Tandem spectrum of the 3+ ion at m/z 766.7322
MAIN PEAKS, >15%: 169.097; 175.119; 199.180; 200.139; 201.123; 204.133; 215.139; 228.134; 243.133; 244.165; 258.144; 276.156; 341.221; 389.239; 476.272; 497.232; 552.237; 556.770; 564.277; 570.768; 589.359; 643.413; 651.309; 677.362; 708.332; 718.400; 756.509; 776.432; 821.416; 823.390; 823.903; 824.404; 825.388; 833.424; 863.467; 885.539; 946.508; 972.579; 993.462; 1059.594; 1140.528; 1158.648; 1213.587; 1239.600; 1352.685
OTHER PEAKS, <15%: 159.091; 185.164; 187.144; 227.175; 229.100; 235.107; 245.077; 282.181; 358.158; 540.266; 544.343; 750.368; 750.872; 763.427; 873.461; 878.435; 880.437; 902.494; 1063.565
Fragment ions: internal-LL-CO = 199.18, internal-IS = 201.12, internal-EI-CO = 215.14, internal-LL = 227.18, internal-GIG = 228.13, internal-EI = 243.13, internal-DE = 245.08, y2-H2O = 258.14, y2 = 276.16, internal-LDE = 358.16, y3 = 389.24, y4 = 476.27, b10^2 = 497.23, b5 = 552.24, b11^2 = 570.77, y5 = 589.36, b6 = 651.31, b7 = 708.33, y6 = 718.40, b8 = 821.42, y7 = 833.42, b9 = 878.44, y8 = 946.51, b10 = 993.46, y9 = 1059.59, b11 = 1140.53, y10 = 1158.65, b12 = 1239.60, b13 = 1352.69
Peptide candidates: {"VAHDEVGIGDFVLLDEISLEK": "firm, 99%"}
PTMs: none
Elemental formula: C103H164N24O35
Calculated mass: 2297.1791 Da
Mass error: -1.9 ppm
Observed mass: 2297.175 Da

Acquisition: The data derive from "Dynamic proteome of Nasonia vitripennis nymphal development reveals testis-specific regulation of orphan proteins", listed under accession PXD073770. Sample origin: Nasonia vitripennis. Proteins were digested with trypsin. Data were collected on Q Exactive HF.